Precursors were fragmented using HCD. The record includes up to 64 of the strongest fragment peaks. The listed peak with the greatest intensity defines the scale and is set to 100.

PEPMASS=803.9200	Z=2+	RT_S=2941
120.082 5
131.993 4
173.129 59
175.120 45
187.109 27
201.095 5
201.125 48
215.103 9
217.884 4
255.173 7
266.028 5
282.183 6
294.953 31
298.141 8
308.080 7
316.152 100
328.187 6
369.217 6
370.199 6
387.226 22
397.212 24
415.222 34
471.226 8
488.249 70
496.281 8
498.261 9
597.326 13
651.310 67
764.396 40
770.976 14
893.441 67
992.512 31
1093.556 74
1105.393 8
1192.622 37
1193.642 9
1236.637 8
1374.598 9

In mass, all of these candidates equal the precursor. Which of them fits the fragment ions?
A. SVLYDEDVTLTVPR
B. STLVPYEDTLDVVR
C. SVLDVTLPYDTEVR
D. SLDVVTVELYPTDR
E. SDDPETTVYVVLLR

SLDVVTVELYPTDR, candidate D. How many b and y ions match? 2 for A, 1 for B, 6 for C, 11 for D and 1 for E.

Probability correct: 99%
Peak identities: {"a2": 173.129, "y1": 175.120, "int DV-CO": 187.109, "b2": 201.125, "int DV": 215.103, "b3-H2O": 298.141, "b3": 316.152, "int LDV": 328.187, "a4": 387.226, "b4-H2O": 397.212, "b4": 415.222, "y4-NH3": 471.226, "y4": 488.249, "b5-H2O": 496.281, "b6-H2O": 597.326, "y5": 651.310, "y6": 764.396, "y7": 893.441, "y8": 992.512, "y9": 1093.556, "y10": 1192.622}